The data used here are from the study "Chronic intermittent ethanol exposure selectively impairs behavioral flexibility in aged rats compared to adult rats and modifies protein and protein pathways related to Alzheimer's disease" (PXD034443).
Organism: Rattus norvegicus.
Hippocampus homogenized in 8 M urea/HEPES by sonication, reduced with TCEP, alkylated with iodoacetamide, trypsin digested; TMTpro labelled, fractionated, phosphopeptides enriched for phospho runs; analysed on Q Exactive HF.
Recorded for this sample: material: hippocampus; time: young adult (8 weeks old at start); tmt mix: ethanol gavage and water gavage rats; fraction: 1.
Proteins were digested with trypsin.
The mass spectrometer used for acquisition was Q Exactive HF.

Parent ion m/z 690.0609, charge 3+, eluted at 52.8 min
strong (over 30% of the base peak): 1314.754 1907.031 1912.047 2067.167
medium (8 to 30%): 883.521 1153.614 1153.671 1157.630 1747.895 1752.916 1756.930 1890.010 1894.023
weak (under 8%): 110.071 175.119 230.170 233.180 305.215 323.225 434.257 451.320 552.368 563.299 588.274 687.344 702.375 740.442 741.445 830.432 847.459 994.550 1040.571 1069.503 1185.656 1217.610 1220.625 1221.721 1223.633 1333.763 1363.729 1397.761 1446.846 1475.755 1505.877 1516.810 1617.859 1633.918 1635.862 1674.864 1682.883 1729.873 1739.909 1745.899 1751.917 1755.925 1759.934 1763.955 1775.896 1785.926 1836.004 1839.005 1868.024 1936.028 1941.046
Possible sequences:
1. (+304.21)-EEQRPIQPSFTK(+304.21), 0.90
Modified residues: a TMTpro tag on the N-terminus and a TMTpro tag on K12
Elemental formula: C80[13C]14H152N20[15N]4O27
Calculated monoisotopic mass: 2067.1610 Da
Share of listed intensity explained: 11%
Bond coverage: 6 of 11
Protein: Transmembrane protein 151B (Tmem151b, D3ZQW5)
Species: Rattus norvegicus
Precursor neutral mass: 2067.161 Da
Order not shown by the fragments: Q3-R4, P5-Q7, P8-F10
Matched peaks: 883.521 (y5); 1185.656 (b7); 451.320 (y1); 1505.877 (y10); 830.432 (b4-17); 305.215 (whole tag); 847.459 (b4); 563.299 (b2); 1221.721 (y8); 1516.810 (b10); 434.257 (b1); 1617.859 (b11); 994.550 (y6-17); 552.368 (y2); 1040.571 (b6-17)